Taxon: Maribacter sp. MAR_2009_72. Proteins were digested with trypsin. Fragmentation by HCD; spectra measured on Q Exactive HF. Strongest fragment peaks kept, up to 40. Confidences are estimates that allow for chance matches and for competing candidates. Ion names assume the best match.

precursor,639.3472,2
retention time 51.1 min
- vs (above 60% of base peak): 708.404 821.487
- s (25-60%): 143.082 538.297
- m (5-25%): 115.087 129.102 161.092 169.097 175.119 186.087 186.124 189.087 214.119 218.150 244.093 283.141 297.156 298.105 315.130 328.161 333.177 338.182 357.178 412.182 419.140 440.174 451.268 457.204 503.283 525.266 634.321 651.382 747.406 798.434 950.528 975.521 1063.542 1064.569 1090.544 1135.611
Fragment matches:
- y1 +R, 175.119
- y2 +Y, 338.182
- y3 +L, 451.268
- y4 +S, 538.297
- y5 +I, 651.382
- y6 +G, 708.404
- y7 +L, 821.487
- y8 +E, 950.528
- y9 +N, 1064.569
- y10 +A, 1135.611
- b2 +AA, 143.082
- b3 +A, 214.119
- b4 +N, 328.161
- b5 +E, 457.204
- b5-NH3, 440.174
- a2, 115.087
- a3, 186.124
- internal-AN, 186.087
- internal-NE, 244.093
- internal-ANE, 315.130
- internal-NEL, 357.178
Proposed peptide: AAANELGISLYR, 50% or AAANELGLSLYR, 50%
Leucine and isoleucine cannot be told apart here.
Likely also present: TSDDLIMAVDAK, charge 2, m/z 639.82; its peaks: b2 189.087, y2 218.150, y3 333.177, b4 419.140, y5 503.283, y6 634.321, y7 747.406, y9 975.521, y10 1090.544